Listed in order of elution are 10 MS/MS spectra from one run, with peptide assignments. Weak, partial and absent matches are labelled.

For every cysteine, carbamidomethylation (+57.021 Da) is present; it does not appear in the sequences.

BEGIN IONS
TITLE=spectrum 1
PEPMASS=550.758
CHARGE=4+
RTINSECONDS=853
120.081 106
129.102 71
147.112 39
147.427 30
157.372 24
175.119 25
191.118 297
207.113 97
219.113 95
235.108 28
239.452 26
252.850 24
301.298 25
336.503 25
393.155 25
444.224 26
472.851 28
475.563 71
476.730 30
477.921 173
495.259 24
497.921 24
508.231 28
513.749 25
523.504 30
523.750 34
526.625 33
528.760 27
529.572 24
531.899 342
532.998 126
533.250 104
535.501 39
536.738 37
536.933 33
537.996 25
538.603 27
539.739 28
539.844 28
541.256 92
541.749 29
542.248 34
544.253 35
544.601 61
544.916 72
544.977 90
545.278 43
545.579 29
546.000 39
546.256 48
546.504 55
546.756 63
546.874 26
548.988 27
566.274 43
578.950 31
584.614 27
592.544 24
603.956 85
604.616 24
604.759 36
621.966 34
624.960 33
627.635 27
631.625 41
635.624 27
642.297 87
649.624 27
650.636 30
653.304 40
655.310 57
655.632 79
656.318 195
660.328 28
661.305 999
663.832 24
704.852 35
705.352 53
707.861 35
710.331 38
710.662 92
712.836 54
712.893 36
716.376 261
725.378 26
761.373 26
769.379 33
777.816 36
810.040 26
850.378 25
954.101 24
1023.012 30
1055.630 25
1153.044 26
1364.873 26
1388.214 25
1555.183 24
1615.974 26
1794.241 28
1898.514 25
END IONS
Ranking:
1. AFGDNSSCTQHQRLHTGQR [fairly confident]
Marked peaks: {"175.119": "y1", "761.373": "y12 2+", "536.933": "y13 3+", "603.956": "y15 3+", "642.297": "y16 3+", "661.305": "y17 3+", "710.331": "y18 3+", "532.998": "y18 4+", "219.113": "b2", "444.224": "y4-NH3", "191.118": "a2", "546.256": "p-H2O 4+", "546.504": "p-NH3 4+", "120.081": "Imm-F", "533.250": "y18 4+ iso1", "546.756": "p-NH3 4+ iso1", "710.662": "y18 3+ iso1"}

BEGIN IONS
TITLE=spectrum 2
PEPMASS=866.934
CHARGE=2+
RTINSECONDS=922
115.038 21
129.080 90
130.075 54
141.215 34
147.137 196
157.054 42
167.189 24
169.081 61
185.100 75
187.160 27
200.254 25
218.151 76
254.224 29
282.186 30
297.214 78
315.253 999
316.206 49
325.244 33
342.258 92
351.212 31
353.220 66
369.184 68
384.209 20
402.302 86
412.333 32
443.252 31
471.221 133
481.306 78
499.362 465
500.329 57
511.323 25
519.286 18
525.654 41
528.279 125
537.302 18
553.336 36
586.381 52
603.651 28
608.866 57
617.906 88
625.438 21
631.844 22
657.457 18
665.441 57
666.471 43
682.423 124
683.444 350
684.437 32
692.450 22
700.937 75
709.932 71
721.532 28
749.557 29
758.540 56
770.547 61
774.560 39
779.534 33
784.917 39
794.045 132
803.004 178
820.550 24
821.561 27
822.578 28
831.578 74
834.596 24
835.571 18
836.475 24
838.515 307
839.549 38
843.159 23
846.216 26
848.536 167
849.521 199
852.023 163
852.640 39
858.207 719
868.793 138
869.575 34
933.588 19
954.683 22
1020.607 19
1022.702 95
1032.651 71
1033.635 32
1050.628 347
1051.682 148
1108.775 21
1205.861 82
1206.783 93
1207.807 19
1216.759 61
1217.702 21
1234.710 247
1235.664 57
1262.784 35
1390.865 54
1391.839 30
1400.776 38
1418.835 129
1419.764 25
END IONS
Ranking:
1. AGGREGPGPSPSPSPSPAK [tentative]
Marked peaks: {"218.151": "y2"}

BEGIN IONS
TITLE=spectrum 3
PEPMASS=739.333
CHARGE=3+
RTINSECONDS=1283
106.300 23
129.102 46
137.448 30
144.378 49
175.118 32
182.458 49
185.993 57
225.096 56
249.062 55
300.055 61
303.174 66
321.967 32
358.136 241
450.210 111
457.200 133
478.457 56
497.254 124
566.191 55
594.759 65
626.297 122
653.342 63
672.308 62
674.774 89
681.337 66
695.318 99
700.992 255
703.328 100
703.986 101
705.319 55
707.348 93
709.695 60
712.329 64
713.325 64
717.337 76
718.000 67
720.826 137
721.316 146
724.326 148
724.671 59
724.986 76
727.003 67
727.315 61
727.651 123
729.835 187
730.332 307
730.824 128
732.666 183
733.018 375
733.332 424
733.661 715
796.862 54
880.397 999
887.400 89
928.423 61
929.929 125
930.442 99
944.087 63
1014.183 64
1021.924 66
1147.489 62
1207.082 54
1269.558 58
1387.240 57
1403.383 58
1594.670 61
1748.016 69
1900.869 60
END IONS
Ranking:
1. DNQVPKSVCSSDCLEGHQR [confident]
Marked peaks: {"175.118": "y1", "303.174": "y2", "497.254": "y4", "626.297": "y5", "450.210": "y7 2+", "594.759": "y10 2+", "674.774": "y11 2+", "880.397": "y15 2+", "929.929": "y16 2+", "700.992": "y18 3+", "358.136": "b3", "457.200": "b4", "733.332": "p-H2O 3+", "733.661": "p-NH3 3+"}

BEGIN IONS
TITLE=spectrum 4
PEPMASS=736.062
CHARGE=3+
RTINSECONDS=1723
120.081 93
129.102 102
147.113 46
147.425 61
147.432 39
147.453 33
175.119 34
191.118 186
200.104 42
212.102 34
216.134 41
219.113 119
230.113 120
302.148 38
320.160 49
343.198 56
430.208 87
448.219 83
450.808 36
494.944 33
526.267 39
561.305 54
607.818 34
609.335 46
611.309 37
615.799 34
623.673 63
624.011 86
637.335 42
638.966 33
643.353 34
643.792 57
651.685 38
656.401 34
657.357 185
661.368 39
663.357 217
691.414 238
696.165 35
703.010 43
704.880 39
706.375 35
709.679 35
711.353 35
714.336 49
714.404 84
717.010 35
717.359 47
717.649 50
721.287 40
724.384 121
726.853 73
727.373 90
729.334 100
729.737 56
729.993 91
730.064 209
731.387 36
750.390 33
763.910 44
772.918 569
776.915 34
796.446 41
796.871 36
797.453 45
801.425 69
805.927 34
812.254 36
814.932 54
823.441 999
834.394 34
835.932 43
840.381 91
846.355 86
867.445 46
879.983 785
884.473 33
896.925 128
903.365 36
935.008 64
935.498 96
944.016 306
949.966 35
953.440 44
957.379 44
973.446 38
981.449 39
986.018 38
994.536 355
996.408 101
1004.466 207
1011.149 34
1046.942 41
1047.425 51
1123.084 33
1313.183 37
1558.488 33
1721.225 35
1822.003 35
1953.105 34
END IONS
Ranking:
1. AFTQITPLIQHQRTHTGEK [fairly confident]
Marked peaks: {"147.113": "y1", "611.309": "y10 2+", "724.384": "y12 2+", "772.918": "y13 2+", "823.441": "y14 2+", "879.983": "y15 2+", "944.016": "y16 2+", "994.536": "y17 2+", "663.357": "y17 3+", "219.113": "b2", "320.160": "b3", "448.219": "b4", "561.305": "b5", "129.102": "y1-H2O", "763.910": "y13-H2O 2+", "814.932": "y14-NH3 2+", "935.008": "y16-H2O 2+", "935.498": "y16-NH3 2+", "986.018": "y17-NH3 2+", "302.148": "b3-H2O", "430.208": "b4-H2O", "191.118": "a2", "730.064": "p-H2O 3+", "212.102": "internal-TQ-H2O", "230.113": "internal-TQ", "343.198": "internal-TQI", "120.081": "Imm-F"}

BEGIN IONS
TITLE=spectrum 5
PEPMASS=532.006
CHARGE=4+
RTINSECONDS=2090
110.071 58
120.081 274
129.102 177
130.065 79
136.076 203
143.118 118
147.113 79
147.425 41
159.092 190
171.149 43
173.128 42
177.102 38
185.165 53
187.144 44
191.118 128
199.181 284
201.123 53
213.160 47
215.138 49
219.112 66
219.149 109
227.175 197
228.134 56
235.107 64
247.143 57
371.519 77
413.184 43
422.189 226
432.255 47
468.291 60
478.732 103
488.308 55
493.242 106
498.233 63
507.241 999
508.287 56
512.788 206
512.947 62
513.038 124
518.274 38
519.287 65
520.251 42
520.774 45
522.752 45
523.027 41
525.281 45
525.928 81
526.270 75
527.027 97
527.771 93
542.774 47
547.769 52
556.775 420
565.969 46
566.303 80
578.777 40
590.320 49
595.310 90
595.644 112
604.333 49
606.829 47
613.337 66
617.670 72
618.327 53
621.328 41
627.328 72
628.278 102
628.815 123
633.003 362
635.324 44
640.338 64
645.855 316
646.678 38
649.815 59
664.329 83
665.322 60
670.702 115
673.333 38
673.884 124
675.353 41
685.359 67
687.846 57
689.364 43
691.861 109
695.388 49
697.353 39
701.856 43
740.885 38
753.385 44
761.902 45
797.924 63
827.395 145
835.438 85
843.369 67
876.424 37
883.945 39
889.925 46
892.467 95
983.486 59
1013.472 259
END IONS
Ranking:
1. IKGSYDYWVGLSQDGHSGR [fairly confident]
Marked peaks: {"628.278": "y6", "843.369": "y8", "422.189": "y8 2+", "478.732": "y9 2+", "371.519": "y11 3+", "649.815": "y12 2+", "664.329": "b6", "827.395": "b7", "1013.472": "b8", "507.241": "b8 2+", "556.775": "b9 2+", "413.184": "y8-H2O 2+", "498.233": "b8-H2O 2+", "547.769": "b9-H2O 2+", "110.071": "Imm-H", "136.076": "Imm-Y", "159.092": "Imm-W"}

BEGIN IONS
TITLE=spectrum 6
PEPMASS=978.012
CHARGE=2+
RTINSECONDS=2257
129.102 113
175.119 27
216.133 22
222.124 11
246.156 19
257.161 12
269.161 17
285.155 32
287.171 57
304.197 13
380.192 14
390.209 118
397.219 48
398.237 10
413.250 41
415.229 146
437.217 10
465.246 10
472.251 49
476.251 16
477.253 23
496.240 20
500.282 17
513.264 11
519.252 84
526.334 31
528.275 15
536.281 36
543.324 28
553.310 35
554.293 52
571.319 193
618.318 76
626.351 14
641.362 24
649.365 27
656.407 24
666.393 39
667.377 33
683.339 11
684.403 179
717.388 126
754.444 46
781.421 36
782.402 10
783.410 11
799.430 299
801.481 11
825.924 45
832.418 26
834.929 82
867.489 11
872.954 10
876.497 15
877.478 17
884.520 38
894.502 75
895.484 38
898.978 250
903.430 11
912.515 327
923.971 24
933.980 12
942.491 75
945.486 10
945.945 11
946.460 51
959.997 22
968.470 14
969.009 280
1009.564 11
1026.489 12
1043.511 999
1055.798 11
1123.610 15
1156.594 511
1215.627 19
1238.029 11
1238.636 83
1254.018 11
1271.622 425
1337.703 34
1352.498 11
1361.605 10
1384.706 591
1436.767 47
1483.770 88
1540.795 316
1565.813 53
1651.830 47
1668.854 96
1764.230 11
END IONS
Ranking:
1. ASKQGVLDLPNDVVEGSAR [confident]
Marked peaks: {"175.119": "y1", "246.156": "y2", "390.209": "y4", "519.252": "y5", "618.318": "y6", "717.388": "y7", "832.418": "y8", "946.460": "y9", "1043.511": "y10", "1156.594": "y11", "1271.622": "y12", "1384.706": "y13", "1483.770": "y14", "1540.795": "y15", "1668.854": "y16", "834.929": "y16 2+", "898.978": "y17 2+", "942.491": "y18 2+", "287.171": "b3", "415.229": "b4", "472.251": "b5", "571.319": "b6", "684.403": "b7", "799.430": "b8", "912.515": "b9", "1009.564": "b10", "1123.610": "b11", "1238.636": "b12", "1337.703": "b13", "1436.767": "b14", "1565.813": "b15", "783.410": "b15 2+", "1026.489": "y10-NH3", "1651.830": "y16-NH3", "825.924": "y16-H2O 2+", "933.980": "y18-NH3 2+", "269.161": "b3-H2O", "397.219": "b4-H2O", "553.310": "b6-H2O", "554.293": "b6-NH3", "666.393": "b7-H2O", "667.377": "b7-NH3", "781.421": "b8-H2O", "782.402": "b8-NH3", "894.502": "b9-H2O", "895.484": "b9-NH3", "543.324": "a6", "656.407": "a7", "884.520": "a9", "969.009": "p-H2O 2+", "216.133": "internal-SK", "257.161": "internal-KQ", "285.155": "internal-QGV", "398.237": "internal-QGVL", "413.250": "internal-KQGV"}

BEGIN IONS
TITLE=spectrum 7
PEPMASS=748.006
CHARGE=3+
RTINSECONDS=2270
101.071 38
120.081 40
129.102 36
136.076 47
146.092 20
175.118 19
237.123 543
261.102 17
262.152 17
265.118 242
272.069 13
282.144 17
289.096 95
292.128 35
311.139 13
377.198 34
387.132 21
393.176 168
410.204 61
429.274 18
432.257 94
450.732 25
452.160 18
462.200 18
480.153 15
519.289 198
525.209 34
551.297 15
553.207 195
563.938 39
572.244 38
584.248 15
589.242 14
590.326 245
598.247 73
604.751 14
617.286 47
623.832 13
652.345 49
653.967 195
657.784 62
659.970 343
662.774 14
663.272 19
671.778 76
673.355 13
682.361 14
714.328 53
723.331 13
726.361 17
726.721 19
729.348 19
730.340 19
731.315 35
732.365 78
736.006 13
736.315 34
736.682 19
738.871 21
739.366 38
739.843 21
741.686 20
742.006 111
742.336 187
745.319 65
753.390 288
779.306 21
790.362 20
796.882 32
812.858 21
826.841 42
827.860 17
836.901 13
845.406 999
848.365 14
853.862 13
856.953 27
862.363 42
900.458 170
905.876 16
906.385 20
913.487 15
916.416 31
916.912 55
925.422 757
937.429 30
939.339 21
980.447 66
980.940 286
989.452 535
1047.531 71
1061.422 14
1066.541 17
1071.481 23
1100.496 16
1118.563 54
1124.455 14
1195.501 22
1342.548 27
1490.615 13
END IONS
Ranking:
1. TYQCPECGKAFFYASGLSR [confident]
Marked peaks: {"175.118": "y1", "262.152": "y2", "432.257": "y4", "519.289": "y5", "590.326": "y6", "753.390": "y7", "377.198": "y7 2+", "900.458": "y8", "450.732": "y8 2+", "1047.531": "y9", "1118.563": "y10", "623.832": "y11 2+", "652.345": "y12 2+", "732.365": "y13 2+", "796.882": "y14 2+", "845.406": "y15 2+", "925.422": "y16 2+", "617.286": "y16 3+", "989.452": "y17 2+", "659.970": "y17 3+", "714.328": "y18 3+", "265.118": "b2", "393.176": "b3", "553.207": "b4", "779.306": "b6", "939.339": "b7", "1124.455": "b9", "1195.501": "b10", "598.247": "b10 2+", "1342.548": "b11", "671.778": "b11 2+", "745.319": "b12 2+", "826.841": "b13 2+", "862.363": "b14 2+", "905.876": "b15 2+", "836.901": "y15-NH3 2+", "916.416": "y16-H2O 2+", "916.912": "y16-NH3 2+", "980.447": "y17-H2O 2+", "980.940": "y17-NH3 2+", "589.242": "b10-H2O 2+", "662.774": "b11-H2O 2+", "663.272": "b11-NH3 2+", "736.315": "b12-H2O 2+", "853.862": "b14-NH3 2+", "237.123": "a2", "525.209": "a4", "742.006": "p-H2O 3+", "742.336": "p-NH3 3+", "261.102": "internal-QC-CO", "289.096": "internal-QC", "292.128": "internal-YQ", "311.139": "internal-FY", "387.132": "internal-CPE", "452.160": "internal-YQC", "101.071": "Imm-Q", "120.081": "Imm-F", "136.076": "Imm-Y", "906.385": "b15 2+ iso1"}

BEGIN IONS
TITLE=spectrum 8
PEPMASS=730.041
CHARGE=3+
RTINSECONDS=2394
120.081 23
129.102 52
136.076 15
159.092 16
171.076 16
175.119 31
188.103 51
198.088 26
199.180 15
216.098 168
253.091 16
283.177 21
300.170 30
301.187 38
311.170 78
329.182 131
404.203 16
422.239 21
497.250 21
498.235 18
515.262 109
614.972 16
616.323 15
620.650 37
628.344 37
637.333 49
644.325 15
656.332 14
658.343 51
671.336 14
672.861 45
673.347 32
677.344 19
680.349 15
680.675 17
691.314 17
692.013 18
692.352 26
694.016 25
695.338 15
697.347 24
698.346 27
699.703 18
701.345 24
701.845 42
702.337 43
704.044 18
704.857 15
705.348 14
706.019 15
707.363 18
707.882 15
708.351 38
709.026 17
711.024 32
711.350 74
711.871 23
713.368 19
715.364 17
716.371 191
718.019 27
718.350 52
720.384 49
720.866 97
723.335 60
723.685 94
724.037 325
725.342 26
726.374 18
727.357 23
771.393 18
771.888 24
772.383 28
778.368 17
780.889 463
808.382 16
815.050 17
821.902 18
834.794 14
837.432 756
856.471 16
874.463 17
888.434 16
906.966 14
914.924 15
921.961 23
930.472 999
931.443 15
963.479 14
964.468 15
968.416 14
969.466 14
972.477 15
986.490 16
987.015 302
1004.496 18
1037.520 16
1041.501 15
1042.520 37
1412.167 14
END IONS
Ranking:
1. NTLWIESANNTGNIITRDR [confident]
Marked peaks: {"175.119": "y1", "637.333": "y11 2+", "716.371": "y13 2+", "780.889": "y14 2+", "837.432": "y15 2+", "930.472": "y16 2+", "620.650": "y16 3+", "987.015": "y17 2+", "658.343": "y17 3+", "216.098": "b2", "329.182": "b3", "515.262": "b4", "628.344": "b5", "707.363": "y13-H2O 2+", "771.888": "y14-H2O 2+", "772.383": "y14-NH3 2+", "921.961": "y16-NH3 2+", "198.088": "b2-H2O", "311.170": "b3-H2O", "497.250": "b4-H2O", "498.235": "b4-NH3", "188.103": "a2", "301.187": "a3", "724.037": "p-H2O 3+", "300.170": "internal-LW", "159.092": "Imm-W"}

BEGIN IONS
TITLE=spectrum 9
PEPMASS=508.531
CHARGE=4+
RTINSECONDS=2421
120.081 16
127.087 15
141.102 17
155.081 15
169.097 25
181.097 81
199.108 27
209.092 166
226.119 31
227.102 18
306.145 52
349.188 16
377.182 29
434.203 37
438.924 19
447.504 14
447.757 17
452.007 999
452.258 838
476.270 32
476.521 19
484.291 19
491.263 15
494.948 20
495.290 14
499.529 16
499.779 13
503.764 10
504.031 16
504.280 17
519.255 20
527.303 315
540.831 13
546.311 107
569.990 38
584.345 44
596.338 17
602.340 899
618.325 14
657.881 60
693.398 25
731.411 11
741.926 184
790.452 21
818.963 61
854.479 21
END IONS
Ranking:
1. EPPAGPPAFSLHEVSRVLK [confident]
Marked peaks: {"484.291": "y8 2+", "540.831": "y9 2+", "584.345": "y10 2+", "657.881": "y11 2+", "438.924": "y11 3+", "693.398": "y12 2+", "741.926": "y13 2+", "494.948": "y13 3+", "790.452": "y14 2+", "527.303": "y14 3+", "818.963": "y15 2+", "546.311": "y15 3+", "854.479": "y16 2+", "569.990": "y16 3+", "602.340": "y17 3+", "452.007": "y17 4+", "476.270": "y18 4+", "227.102": "b2", "209.092": "b2-H2O", "306.145": "b3-H2O", "377.182": "b4-H2O", "434.203": "b5-H2O", "199.108": "a2", "504.031": "p-H2O 4+", "127.087": "internal-GP-CO", "141.102": "internal-PA-CO", "155.081": "internal-GP", "169.097": "internal-PA", "226.119": "internal-PAG", "491.263": "internal-PAGPPA", "120.081": "Imm-F", "452.258": "y17 4+ iso1", "476.521": "y18 4+ iso1", "504.280": "p-H2O 4+ iso1"}

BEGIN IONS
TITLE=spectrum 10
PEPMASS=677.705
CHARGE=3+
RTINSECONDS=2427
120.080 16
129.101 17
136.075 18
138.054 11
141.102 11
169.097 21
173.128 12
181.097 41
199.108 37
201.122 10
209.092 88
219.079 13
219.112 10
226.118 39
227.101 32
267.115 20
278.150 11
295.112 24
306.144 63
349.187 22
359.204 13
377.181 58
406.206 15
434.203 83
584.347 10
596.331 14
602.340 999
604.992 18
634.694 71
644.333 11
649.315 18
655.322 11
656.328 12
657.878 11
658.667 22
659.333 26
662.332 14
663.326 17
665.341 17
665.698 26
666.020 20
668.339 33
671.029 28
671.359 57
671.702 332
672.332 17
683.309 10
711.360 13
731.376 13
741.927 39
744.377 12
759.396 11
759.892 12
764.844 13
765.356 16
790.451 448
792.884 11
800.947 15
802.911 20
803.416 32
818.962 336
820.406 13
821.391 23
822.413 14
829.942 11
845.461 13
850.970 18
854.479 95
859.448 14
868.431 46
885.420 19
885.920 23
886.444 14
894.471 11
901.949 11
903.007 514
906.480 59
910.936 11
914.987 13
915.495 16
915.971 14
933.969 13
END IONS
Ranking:
1. EPPAGPPAFSLHEVSRVLK [fairly confident]
Marked peaks: {"584.347": "y10 2+", "657.878": "y11 2+", "741.927": "y13 2+", "790.451": "y14 2+", "818.962": "y15 2+", "854.479": "y16 2+", "903.007": "y17 2+", "602.340": "y17 3+", "634.694": "y18 3+", "227.101": "b2", "129.101": "y1-H2O", "209.092": "b2-H2O", "306.144": "b3-H2O", "377.181": "b4-H2O", "434.203": "b5-H2O", "199.108": "a2", "671.702": "p-H2O 3+", "141.102": "internal-PA-CO", "169.097": "internal-PA", "173.128": "internal-SL-CO", "201.122": "internal-SL", "219.112": "internal-AF", "226.118": "internal-PAG", "120.080": "Imm-F"}

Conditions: Sample conditions: run type: standard. Ions fragmented via HCD. These are synthetic peptides, not a digest.